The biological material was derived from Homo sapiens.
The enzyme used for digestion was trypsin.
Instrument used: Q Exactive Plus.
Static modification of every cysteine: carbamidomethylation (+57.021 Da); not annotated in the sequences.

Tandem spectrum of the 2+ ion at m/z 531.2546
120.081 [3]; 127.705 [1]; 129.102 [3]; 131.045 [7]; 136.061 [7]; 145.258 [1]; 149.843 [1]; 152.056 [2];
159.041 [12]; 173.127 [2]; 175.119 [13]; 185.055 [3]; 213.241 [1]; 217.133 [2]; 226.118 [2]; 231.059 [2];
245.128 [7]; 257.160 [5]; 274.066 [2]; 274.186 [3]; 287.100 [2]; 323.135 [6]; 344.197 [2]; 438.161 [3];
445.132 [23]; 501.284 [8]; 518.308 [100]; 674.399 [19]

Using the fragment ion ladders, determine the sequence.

The precursor at m/z 531.2546 with charge 2+ has a neutral mass of 1060.495 Da.

y series from the C-terminal end, starting value H2O + H+ (19.018):
y1 175.119: +156.101 = R
y2 274.186: +99.067 = V
y4 518.308: +244.122 = a mass that would fit F + P, or L/I + M
y ion 674.399: +156.091 = a mass that would fit R, or G + V
Step from the final y ion to the whole peptide (MH+): 387.10 = a gap that this step does not resolve

b ladder from the N-terminus, baseline proton = 1.007:
b1 159.041: +158.034 = D with the terminal +43.01
b2 274.066: +115.025 = D
b4 445.132: +171.066 = a mass that would fit G + N

From b 274.066, y 674.399 and the neutral mass: 114.04 = N
From b 445.132, y 674.399 and the neutral mass: 57.02 = G
From b 445.132, y 518.308 and the neutral mass: 99.07 = V

Combined: (+43.01)-DDNGV<244.122>VR. These steps give only the mass of each gap.

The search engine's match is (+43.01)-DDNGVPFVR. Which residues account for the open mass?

Gap 244.122 -> PF (244.121)
Its calculated mass is 1060.494 Da, and the precursor gives 1060.495.

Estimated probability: 0.90
Ions assigned: 175.119 = y1; 274.186 = y2; 518.308 = y4; 674.399 = y6; 159.041 = b1; 274.066 = b2; 445.132 = b4; 257.160 = y2-NH3; 501.284 = y4-NH3; 131.045 = a1; 217.133 = internal PF-CO; 245.128 = internal PF; 287.100 = internal DNG; 344.197 = internal VPF; 120.081 = imm F